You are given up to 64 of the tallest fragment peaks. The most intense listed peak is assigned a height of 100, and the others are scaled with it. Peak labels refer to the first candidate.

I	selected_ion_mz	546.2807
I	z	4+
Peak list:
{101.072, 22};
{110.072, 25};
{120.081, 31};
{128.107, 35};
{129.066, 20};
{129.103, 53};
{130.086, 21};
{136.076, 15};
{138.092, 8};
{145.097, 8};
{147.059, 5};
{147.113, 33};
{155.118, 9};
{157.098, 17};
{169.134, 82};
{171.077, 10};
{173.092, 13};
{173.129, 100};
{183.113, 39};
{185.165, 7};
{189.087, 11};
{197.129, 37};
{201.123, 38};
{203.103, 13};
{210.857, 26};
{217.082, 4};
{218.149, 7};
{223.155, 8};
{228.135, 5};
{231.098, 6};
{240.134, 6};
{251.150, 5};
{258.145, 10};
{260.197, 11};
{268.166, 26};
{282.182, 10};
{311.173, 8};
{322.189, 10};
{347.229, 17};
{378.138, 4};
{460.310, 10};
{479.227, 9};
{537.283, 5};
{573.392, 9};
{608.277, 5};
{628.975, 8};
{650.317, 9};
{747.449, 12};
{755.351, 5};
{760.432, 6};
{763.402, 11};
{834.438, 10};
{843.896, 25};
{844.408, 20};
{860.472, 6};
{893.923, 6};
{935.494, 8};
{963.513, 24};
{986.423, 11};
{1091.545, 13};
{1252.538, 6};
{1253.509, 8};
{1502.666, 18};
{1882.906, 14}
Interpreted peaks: -
Call: unassigned
Observed mass: 2181.094 Da

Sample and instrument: Species of origin: Bacillus subtilis subsp. subtilis str. 168. The sample: strain: 168. The proteins had been digested by trypsin. Data were collected on Q Exactive.